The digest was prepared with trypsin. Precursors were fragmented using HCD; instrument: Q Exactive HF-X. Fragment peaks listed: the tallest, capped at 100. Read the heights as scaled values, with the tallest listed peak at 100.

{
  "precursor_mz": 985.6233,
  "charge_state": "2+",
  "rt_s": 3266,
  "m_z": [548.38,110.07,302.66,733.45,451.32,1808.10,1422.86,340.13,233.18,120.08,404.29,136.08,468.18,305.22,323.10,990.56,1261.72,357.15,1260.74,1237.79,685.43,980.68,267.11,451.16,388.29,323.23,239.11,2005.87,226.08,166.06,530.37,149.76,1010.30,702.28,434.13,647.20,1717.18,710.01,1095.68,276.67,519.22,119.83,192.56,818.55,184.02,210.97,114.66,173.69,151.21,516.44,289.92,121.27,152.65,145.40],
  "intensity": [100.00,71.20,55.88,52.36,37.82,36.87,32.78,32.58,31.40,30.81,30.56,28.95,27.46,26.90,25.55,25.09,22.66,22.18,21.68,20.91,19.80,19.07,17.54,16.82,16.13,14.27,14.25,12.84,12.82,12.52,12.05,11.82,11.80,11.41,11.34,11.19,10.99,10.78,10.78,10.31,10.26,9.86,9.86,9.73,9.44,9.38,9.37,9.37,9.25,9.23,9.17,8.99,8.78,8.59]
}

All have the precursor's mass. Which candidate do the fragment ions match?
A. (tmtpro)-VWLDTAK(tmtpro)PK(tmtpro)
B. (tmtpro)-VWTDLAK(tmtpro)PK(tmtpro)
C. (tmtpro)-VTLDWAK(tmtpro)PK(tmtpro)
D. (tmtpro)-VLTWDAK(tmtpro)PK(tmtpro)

The answer is C, (tmtpro)-VTLDWAK(tmtpro)PK(tmtpro). How many b and y ions match? 6 for A, 6 for B, 8 for C and 6 for D.

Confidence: 0.98
Peaks accounted for: 305.22 [intact tag], 404.29 [b1], 451.32 [y1], 548.38 [y2], 733.45 [b4], 980.68 [y3], 990.56 [b6], 1237.79 [y5], 1422.86 [b7]